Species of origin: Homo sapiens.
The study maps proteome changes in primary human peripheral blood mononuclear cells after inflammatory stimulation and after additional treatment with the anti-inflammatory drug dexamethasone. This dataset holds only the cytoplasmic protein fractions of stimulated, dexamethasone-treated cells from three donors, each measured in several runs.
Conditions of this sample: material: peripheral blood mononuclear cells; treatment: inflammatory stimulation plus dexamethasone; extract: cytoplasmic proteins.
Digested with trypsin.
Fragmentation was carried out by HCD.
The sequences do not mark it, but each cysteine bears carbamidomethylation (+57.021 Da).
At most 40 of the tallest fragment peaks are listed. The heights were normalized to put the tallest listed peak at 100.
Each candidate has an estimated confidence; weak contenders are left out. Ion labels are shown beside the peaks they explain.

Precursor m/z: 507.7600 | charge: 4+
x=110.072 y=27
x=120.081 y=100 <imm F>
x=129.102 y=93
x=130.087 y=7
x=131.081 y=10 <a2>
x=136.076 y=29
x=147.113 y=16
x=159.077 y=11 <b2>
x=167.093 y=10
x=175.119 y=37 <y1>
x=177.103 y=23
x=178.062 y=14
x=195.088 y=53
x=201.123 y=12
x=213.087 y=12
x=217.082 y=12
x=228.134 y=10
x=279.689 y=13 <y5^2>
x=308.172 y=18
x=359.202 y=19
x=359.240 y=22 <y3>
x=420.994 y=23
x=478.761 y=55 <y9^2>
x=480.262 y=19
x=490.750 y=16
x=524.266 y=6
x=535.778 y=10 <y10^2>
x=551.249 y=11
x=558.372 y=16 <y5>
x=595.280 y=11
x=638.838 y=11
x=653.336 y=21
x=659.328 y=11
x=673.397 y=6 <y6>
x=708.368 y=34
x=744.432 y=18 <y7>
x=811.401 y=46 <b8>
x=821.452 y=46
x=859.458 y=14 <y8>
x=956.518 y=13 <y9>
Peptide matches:
1. GTVRPANDFNPDADAKALR 99%
Elemental formula: C86H138N28O29 | Precursor mass error: -3.7 ppm | Matched intensity: 40% | Bond coverage: 10 of 18 | Protein match: Annexin A6 (ANXA6, P08133)